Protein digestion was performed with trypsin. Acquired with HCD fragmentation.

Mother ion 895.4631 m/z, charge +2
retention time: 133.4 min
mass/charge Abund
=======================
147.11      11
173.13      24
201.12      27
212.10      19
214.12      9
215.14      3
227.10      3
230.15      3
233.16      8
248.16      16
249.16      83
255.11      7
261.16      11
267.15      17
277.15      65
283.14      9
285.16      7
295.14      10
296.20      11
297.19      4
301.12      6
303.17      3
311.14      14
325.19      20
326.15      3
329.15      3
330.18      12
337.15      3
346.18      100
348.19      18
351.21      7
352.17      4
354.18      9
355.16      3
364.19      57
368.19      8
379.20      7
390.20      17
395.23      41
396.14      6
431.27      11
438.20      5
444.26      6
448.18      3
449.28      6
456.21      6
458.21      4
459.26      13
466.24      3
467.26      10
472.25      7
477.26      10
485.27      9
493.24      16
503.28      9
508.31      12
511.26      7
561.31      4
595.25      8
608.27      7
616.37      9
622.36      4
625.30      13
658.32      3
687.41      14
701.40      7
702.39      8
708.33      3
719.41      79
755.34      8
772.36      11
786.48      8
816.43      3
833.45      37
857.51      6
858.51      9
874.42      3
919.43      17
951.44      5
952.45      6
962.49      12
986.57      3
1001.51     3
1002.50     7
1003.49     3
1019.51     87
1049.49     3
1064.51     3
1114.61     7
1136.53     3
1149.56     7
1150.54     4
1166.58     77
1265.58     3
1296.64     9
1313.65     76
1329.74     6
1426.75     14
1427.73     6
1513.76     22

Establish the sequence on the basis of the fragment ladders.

The precursor sits at m/z 895.4631 with charge 2+, so the neutral mass is 1788.912 Da.

y ions read from the C-terminal end; the starting point is water plus a proton (19.018):
y1 147.11: +128.09 = K
y2 248.16: +101.05 = T
y3 395.23: +147.07 = F
y4 508.31: +113.08 = L/I
y5 622.36: +114.05 = N
y6 719.41: +97.05 = P
y7 833.45: +114.04 = N
y8 962.49: +129.04 = E
y9 1019.51: +57.02 = G
y10 1166.58: +147.07 = F
y11 1313.65: +147.07 = F
y12 1426.75: +113.10 = L/I
y13 1513.76: +87.01 = S
What remains between the final y ion and the whole peptide (MH+)? 276.16 = maybe L/I + Y; order not shown

b ladder, read from the N-terminal end, beginning with a proton (1.007):
b2 277.15: +276.14 = maybe L/I + Y; order not shown
b3 364.19: +87.04 = S

Combined: (276.14 Da)SLFFGENPNLFTK. These steps give only the mass of each gap. I and L are not distinguished.

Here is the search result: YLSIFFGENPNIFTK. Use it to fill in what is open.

276.14 Da is YL, whose residues add up to 276.147.
Total: 1788.909 Da calculated, 1788.912 Da from the precursor.

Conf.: secure, 99%
Explained peaks: 346.18 -> b3-H2O | 1019.51 -> y9 | 249.16 -> a2 | 719.41 -> y6 | 1166.58 -> y10 | 1313.65 -> y11 | 277.15 -> b2 | 364.19 -> b3 | 395.23 -> y3 | 833.45 -> y7 | 201.12 -> int LS | 173.13 -> int LS-CO | 1513.76 -> y13 | 325.19 -> int PNI | 212.10 -> int NP | 348.19 -> int SIF | 267.15 -> int FF-CO | 248.16 -> y2 | 1426.75 -> y12 | 459.26 -> b4-H2O | 962.49 -> y8 | 330.18 -> int SIF-H2O | 508.31 -> y4 | 261.16 -> int IF | 147.11 -> y1 | 295.14 -> int FF | 233.16 -> int IF-CO | 702.39 -> y6-NH3 | 472.25 -> int PNIF | 1149.56 -> y10-NH3 | 1002.50 -> y9-NH3 | 701.40 -> y6-H2O | 301.12 -> int GEN | 352.17 -> int FFG | 622.36 -> y5 | 816.43 -> y7-NH3 | 1265.58 -> b11-NH3 | 326.15 -> int NPN | 1001.51 -> y9-H2O | 230.15 -> y2-H2O